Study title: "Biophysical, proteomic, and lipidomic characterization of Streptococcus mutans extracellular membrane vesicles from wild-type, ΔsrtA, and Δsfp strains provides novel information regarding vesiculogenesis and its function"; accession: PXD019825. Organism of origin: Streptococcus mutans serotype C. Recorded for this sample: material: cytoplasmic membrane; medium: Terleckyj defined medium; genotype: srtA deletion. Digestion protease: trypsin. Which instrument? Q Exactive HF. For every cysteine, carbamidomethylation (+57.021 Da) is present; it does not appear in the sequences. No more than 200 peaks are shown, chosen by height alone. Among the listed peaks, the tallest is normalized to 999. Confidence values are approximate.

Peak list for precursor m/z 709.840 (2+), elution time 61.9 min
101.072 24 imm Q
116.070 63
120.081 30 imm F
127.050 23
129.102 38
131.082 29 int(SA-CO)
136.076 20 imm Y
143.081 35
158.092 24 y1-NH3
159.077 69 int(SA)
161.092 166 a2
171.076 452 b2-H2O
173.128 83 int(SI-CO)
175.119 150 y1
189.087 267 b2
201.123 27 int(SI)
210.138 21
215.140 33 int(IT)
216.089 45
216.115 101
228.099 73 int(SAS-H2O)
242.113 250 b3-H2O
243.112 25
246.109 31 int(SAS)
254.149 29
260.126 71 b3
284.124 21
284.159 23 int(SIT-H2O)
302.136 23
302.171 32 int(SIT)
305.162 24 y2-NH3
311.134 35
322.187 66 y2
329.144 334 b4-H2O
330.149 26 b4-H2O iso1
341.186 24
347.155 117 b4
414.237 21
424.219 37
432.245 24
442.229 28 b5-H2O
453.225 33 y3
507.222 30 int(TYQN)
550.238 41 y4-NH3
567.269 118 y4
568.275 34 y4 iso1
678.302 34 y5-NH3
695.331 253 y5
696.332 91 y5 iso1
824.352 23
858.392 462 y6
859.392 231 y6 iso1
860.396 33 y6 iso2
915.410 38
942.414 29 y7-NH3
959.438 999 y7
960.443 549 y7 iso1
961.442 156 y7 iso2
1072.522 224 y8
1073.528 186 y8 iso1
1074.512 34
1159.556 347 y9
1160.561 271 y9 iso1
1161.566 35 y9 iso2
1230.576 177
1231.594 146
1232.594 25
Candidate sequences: {"TSASITYQNMFR": 0.99}
PTMs: none
Monoisotopic mass: 1417.6660 Da
Explained intensity: 87%
Bonds covered: 10 of 11
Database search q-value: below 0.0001